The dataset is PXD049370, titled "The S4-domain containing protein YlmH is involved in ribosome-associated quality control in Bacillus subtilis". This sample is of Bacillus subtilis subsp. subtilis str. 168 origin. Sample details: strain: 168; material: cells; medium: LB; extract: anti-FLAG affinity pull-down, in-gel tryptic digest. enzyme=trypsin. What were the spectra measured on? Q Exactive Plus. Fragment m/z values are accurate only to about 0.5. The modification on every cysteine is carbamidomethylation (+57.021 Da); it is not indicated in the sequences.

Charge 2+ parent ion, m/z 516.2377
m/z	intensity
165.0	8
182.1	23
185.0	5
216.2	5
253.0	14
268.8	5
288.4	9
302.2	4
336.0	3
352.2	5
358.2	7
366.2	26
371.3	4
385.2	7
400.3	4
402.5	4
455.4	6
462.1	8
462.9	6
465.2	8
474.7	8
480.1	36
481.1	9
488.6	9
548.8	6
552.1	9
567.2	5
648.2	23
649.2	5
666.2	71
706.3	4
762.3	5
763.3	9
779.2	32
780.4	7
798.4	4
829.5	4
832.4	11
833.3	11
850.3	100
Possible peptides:
1. DSNYSVLAY (99%)
Chemical formula: C46H66N10O17 | Error: +0.1 ppm | Intensity explained: 77% | Backbone bonds with an ion: 6 of 8 | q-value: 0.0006 | Protein match: Putative penicillin-binding protein PbpX (pbpX, O31773) | Protein positions: 219-227 | Measured neutral mass: 1030.461 Da
Annotated peaks: y1-NH3 = 165.0, y1 = 182.1, b2-H2O = 185.0, y2 = 253.0, y3 = 366.2, b4-H2O = 462.1, y4 = 465.2, b4 = 480.1, b4 M+1 = 481.1, y5 = 552.1, b5 = 567.2, b6-H2O = 648.2, b6 = 666.2, b7-NH3 = 762.3, b7 = 779.2, b7 M+1 = 780.4, y7 = 829.5, b8-H2O = 832.4, b8 = 850.3